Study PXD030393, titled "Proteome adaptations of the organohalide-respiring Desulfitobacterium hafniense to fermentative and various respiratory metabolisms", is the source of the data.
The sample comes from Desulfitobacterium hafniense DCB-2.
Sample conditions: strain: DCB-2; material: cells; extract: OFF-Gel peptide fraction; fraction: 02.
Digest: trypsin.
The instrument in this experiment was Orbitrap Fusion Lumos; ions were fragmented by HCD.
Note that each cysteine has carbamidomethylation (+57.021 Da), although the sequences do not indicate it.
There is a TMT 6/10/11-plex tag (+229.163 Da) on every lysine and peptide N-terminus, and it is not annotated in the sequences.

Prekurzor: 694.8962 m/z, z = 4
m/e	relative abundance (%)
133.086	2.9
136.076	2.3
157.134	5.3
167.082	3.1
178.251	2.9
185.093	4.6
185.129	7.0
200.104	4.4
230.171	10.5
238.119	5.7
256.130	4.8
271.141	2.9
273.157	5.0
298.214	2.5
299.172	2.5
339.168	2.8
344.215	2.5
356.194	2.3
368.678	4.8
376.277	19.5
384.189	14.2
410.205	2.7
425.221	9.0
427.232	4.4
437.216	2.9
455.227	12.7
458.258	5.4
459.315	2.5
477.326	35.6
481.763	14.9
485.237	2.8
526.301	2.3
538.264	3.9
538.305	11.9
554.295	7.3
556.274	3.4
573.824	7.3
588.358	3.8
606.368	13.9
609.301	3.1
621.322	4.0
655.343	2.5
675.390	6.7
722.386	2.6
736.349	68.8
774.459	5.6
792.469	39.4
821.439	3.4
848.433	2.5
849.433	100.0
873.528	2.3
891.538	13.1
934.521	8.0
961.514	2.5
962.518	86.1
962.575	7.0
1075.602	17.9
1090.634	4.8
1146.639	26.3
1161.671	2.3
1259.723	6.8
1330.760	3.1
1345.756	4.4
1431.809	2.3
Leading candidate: NNYDLIIAIATPSAQAVVSETK
Reliability: almost certain, 99%
PTMs: only the fixed ones; Precursor mass error: +4.8 ppm; Bonds covered: 19 of 21; Species: Desulfitobacterium hafniense; Residues the ladder does not order: P12-S13, V18-S19
Peaks accounted for: 376.277 [y1] | 477.326 [y2] | 606.368 [y3] | 792.469 [y5] | 891.538 [y6] | 962.575 [y7] | 1090.634 [y8] | 1161.671 [y9] | 1345.756 [y11] | 344.215 [b1] | 458.258 [b2] | 621.322 [b3] | 736.349 [b4] | 849.433 [b5] | 962.518 [b6] | 1075.602 [b7] | 1146.639 [b8] | 1259.723 [b9] | 1330.760 [b10] | 1431.809 [b11] | 459.315 [y2-H2O] | 588.358 [y3-H2O] | 675.390 [y4-H2O] | 774.459 [y5-H2O] | 873.528 [y6-H2O] | 821.439 [a5] | 934.521 [a6] | 157.134 [internal-IA-CO] | 167.082 [internal-PS-H2O] | 185.093 [internal-PS] | 185.129 [internal-IA] | 200.104 [internal-AQ] | 238.119 [internal-PSA-H2O] | 256.130 [internal-PSA] | 271.141 [internal-AQA] | 298.214 [internal-IIA] | 299.172 [internal-QAV] | 384.189 [internal-PSAQ] | 455.227 [internal-PSAQA] | 554.295 [internal-PSAQAV] | 136.076 [imm(Y)] | 230.171 [cleaved tag]